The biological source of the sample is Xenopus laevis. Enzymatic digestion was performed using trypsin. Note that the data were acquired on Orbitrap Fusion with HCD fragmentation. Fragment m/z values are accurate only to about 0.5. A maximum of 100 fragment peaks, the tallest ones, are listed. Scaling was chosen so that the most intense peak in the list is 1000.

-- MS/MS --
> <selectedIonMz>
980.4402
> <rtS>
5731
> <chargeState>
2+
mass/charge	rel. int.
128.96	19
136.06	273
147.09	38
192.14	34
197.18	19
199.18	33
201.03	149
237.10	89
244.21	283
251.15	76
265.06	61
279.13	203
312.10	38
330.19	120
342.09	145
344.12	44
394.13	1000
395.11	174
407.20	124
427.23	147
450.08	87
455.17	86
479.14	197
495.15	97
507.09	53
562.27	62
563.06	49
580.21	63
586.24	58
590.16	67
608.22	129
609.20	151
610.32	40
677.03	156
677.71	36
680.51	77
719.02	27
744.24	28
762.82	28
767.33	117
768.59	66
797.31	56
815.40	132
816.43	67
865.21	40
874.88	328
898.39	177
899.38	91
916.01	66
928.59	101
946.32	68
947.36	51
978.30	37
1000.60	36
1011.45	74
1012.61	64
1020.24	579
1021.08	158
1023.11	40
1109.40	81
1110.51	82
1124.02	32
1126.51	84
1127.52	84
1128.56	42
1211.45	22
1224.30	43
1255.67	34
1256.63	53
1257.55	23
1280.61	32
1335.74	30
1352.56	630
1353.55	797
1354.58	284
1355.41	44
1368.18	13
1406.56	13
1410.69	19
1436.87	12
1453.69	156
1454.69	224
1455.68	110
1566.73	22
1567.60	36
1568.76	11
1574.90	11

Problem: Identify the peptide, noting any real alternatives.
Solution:
* YDDITPEDIMSAAMYPK: secure, 99%

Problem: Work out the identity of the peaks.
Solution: y1 = 147.09; y2 = 244.21; a2 = 251.15; b2 = 279.13; b3 = 394.13; b3 M+1 = 395.11; y3 = 407.20; a4 = 479.14; b4 = 507.09; a5 = 580.21; b5-H2O = 590.16; b5 = 608.22; y5 = 609.20; y5 M+1 = 610.32; y12++ = 677.03; y6 = 680.51; y7 = 767.33; y8 = 898.39; y8 M+1 = 899.38; y9 = 1011.45; y10-NH3 = 1109.40; y10 = 1126.51; y11 = 1255.67; b11 = 1280.61; y12 = 1352.56; y13 = 1453.69; y14 = 1566.73

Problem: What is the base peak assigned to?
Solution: The identity of the m/z 394.13 peak is b3: the first 3 residues (YDD), charge 1+.